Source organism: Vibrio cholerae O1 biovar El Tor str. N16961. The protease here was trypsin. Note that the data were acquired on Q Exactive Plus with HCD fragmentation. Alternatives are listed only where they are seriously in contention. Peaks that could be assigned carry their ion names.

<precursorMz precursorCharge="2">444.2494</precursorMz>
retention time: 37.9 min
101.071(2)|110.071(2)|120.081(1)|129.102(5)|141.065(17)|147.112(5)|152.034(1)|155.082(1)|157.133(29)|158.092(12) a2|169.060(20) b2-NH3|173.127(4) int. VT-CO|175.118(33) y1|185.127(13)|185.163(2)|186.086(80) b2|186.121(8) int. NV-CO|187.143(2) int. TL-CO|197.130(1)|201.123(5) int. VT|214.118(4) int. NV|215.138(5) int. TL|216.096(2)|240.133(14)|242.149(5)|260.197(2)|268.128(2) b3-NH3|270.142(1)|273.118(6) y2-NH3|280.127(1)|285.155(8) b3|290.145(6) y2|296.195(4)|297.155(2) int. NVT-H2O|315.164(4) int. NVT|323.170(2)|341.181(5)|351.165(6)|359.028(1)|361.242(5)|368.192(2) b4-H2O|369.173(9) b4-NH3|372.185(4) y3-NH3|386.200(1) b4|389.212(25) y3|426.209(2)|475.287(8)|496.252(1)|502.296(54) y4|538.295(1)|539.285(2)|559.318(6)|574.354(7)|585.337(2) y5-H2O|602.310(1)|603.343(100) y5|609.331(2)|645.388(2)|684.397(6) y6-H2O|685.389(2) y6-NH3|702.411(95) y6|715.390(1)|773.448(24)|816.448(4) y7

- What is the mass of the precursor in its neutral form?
  The neutral mass is 886.484 Da, from (m/z − 1.00728) × 2.

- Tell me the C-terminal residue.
  That is arginine (R).

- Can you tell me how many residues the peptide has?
  8 residues.

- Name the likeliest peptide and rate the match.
  1. ANVTLVDR (confidence 99%)

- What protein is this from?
  NADH dehydrogenase (VC_1890, Q9KQV8), residues 35 to 42.

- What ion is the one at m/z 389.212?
  The ion observed at m/z 389.212 is y3. It represents the last 3 residues (VDR), charge 1+.

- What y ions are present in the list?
  y1, y2, y3, y4, y5, y6 and y7.